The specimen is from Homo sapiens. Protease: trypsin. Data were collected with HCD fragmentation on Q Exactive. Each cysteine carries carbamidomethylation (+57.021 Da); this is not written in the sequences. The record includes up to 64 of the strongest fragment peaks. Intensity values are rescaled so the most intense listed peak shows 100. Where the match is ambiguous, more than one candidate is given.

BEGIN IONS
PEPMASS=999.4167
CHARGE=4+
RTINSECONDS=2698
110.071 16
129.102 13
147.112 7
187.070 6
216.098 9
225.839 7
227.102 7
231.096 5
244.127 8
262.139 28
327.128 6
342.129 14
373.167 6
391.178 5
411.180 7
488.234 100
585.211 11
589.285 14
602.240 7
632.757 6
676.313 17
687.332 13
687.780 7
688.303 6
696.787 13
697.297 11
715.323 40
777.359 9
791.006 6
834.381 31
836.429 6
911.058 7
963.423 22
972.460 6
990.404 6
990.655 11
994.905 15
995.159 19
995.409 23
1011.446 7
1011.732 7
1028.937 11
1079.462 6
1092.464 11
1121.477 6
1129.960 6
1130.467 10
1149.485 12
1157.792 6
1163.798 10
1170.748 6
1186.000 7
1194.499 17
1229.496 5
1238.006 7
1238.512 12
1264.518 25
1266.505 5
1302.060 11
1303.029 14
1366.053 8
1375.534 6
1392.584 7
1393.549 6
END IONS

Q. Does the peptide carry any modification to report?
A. Yes, namely oxidation on M8 and deamidation on N24.

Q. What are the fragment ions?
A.
110.071 immonium H
129.102 y1-H2O
147.112 y1
187.070 internal GE
216.098 internal SQ
227.102 b2-NH3
231.096 internal ET
244.127 b2
262.139 y2
342.129 b3-NH3
373.167 y3-H2O
391.178 y3
488.234 y4
585.211 b5-NH3
589.285 y5
602.240 b5
632.757 y12++
676.313 y6
687.332 a6
687.780 y13-H2O++
696.787 y13++
715.323 b6
777.359 y7
834.381 y8
911.058 b23+++
963.423 y9
994.905 prec-H2O++++
995.159 prec-NH3++++
995.409 prec-NH3++++ 13C
1028.937 b17++
1079.462 b18++
1092.464 y10
1121.477 b19-NH3++
1149.485 y11
1186.000 b20-NH3++
1194.499 b20++
1229.496 b21-NH3++
1238.006 b21++
1238.512 b21++ 13C
1264.518 y12
1302.060 b22++
1366.053 b23++
1375.534 y13-NH3
1392.584 y13

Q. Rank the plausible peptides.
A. KDDENIPM(ox)ETEETHLEETTESQQN(deam)GEEGTSTPEDK
Certainty: 98%

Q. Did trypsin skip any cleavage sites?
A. Cleavage did not occur after K1; the total is 1.

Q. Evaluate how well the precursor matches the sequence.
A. Calculation gives m/z 999.4211, hence an error of -4.4 ppm.

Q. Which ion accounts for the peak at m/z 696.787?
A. The peak at m/z 696.787 is assigned to y13++, which represents the last 13 residues (QNGEEGTSTPEDK), charge 2+.